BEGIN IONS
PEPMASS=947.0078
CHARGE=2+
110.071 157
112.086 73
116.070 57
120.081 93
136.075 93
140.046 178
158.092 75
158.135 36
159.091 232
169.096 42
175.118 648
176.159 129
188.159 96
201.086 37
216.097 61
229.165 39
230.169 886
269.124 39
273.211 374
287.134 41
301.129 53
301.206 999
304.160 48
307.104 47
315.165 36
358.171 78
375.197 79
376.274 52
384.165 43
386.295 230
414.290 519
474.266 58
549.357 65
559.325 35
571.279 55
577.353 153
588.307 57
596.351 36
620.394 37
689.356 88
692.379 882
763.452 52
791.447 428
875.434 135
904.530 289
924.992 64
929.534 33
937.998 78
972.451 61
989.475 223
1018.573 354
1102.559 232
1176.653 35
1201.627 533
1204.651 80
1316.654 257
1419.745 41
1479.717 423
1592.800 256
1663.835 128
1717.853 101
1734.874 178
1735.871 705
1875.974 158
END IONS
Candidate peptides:
1. (tmt)-AIYDVINWTNVAER 99%
PTMs: a TMT 6/10/11-plex tag on the N-terminus; Theoretical neutral mass: 1891.9995 Da; Error: +0.8 ppm; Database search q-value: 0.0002; Species: Nematostella vectensis; Precursor neutral mass: 1892.001 Da; Order not fixed by the main ion series: none
Peak assignments:
- 112.09: Imm-R-NH3
- 136.08: Imm-Y
- 158.09: y1-NH3
- 159.09: Imm-W
- 175.12: y1
- 201.09: int AE
- 216.10: int TN
- 230.17: cleaved tag
- 273.21: a1
- 287.13: y2-NH3
- 301.13: int NW
- 301.21: b1
- 304.16: y2
- 315.17: int TNV
- 358.17: y3-NH3
- 375.20: y3
- 386.30: a2
- 414.29: b2
- 474.27: y4
- 549.36: a3
- 571.28: y5-NH3
- 577.35: b3
- 588.31: y5
- 689.36: y6
- 692.38: b4
- 763.45: a5
- 791.45: b5
- 875.43: y7
- 904.53: b6
- 938.00: prec-H2O²⁺
- 972.45: y8-NH3
- 989.48: y8
- 1018.57: b7
- 1102.56: y9
- 1176.65: a8
- 1201.63: y10
- 1204.65: b8
- 1316.65: y11
- 1419.75: b10
- 1479.72: y12
- 1592.80: y13

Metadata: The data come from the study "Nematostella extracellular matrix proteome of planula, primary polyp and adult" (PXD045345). The biological source of the sample is Nematostella vectensis. The sample: material: decellularized mesoglea (extracellular matrix). The proteins had been digested by trypsin. Instrument for these spectra: Q Exactive.